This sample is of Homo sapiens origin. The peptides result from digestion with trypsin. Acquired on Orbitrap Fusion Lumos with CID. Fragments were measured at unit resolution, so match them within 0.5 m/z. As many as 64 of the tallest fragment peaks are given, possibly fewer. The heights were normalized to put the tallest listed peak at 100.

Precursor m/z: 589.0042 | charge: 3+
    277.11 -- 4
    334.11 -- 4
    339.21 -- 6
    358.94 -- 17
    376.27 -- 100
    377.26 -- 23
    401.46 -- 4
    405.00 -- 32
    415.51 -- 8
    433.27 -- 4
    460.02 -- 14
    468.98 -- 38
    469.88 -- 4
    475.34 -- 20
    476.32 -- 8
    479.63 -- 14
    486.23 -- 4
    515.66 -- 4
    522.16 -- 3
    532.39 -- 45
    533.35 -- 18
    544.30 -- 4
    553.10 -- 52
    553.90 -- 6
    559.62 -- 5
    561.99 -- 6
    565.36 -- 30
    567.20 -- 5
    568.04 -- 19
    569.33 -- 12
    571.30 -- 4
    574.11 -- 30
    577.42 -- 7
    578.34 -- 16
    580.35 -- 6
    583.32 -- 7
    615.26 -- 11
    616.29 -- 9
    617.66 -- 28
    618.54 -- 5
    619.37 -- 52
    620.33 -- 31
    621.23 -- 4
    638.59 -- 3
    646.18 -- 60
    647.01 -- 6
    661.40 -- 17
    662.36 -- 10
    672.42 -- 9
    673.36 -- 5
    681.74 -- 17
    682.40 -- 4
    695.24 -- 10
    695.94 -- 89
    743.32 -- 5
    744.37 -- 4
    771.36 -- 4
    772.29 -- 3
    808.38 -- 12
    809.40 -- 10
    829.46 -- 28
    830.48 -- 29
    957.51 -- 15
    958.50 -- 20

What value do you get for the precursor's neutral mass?
Neutral mass: 1763.991 Da; formula: (m/z − 1.00728) × 3.

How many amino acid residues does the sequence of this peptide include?
Peptide length = 11 residues.

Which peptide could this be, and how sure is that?
(+229.16)-ELFPIQM(+15.99)EGVK(+229.16)
Estimated confidence: very strong, 99%
Other possibilities: none in contention

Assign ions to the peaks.
358.94: b4(2+), 376.27: y1, 377.26: y1 13C, 405.00: y5(2+), 468.98: y6(2+), 475.34: y2, 476.32: y2 13C, 479.63: b6(2+), 532.39: y3, 533.35: y3 13C, 553.10: b7(2+), 574.11: y8(2+), 617.66: b8(2+), 619.37: b3, 646.18: b9(2+), 661.40: y4, 662.36: y4 13C, 808.38: y5, 829.46: b5, 957.51: b6

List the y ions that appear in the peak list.
y1, y2, y3, y4, y5, y6 and y8.

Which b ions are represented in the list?
b3, b4, b5, b6, b7, b8 and b9.

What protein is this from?
Mitochondrial import receptor subunit TOM40 homolog (TOMM40, O96008), residues 92 to 102.

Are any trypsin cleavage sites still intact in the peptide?
No missed sites.